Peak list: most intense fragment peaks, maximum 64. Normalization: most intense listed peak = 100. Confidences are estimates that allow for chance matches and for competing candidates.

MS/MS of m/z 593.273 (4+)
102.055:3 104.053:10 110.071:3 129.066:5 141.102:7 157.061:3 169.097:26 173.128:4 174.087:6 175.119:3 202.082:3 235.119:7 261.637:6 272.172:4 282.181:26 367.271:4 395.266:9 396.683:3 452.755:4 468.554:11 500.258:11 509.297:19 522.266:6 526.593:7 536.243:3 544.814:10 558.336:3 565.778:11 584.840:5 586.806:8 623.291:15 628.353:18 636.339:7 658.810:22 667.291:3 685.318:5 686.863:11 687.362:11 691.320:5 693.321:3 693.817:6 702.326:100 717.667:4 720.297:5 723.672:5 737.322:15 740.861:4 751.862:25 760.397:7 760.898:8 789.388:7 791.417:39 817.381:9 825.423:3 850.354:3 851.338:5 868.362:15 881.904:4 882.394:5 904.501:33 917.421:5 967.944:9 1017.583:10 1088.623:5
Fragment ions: y1 +R = 175.119 | y4 +PYS = 522.266 | y4 2+ = 261.637 | y8 2+ = 565.778 | y9 2+ +D = 623.291 | y10 2+ +A = 658.810 | y11 2+ +S = 702.326 | y11 3+ = 468.554 | y12 2+ +V = 751.862 | y13 2+ +M = 817.381 | y14 2+ +E = 881.904 | y15 2+ +A = 917.421 | y16 2+ +T = 967.944 | y17 3+ +H = 691.320 | y18 3+ +P = 723.672 | b2 +NS = 202.082 | b7 = 737.322 | b8 +M = 868.362 | y11-H2O 2+ = 693.321 | y11-NH3 2+ = 693.817 | b7-NH3 = 720.297 | b8-H2O = 850.354 | b8-NH3 = 851.338 | a2 = 174.087 | PH internal = 235.119 | PHTAE internal = 536.243 | PHTAEM internal = 667.291 | imm E = 102.055 | imm M = 104.053 | imm H = 110.071
Interpretation: NSPHTAEMVSADEWRHPYSR
Match confidence: 0.99
Runners-up: none
PTMs: none
Formula: C101H148N32O33S
Theoretical neutral mass: 2369.0607 Da
Bond coverage: 13 of 19
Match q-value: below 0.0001
Protein's organism: Akkermansia muciniphila
Order taken from the database: N1-S2, E13-H16, P17-S19

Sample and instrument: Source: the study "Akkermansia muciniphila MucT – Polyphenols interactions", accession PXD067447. The biological source of the sample is Akkermansia muciniphila ATCC BAA-835. Sample conditions: strain: MucT (ATCC BAA-835); material: cells; medium: basal medium; treatment: vehicle control; time: 12 h. Peptides were produced with trypsin as the protease. Acquisition: HCD on Orbitrap Exploris 480.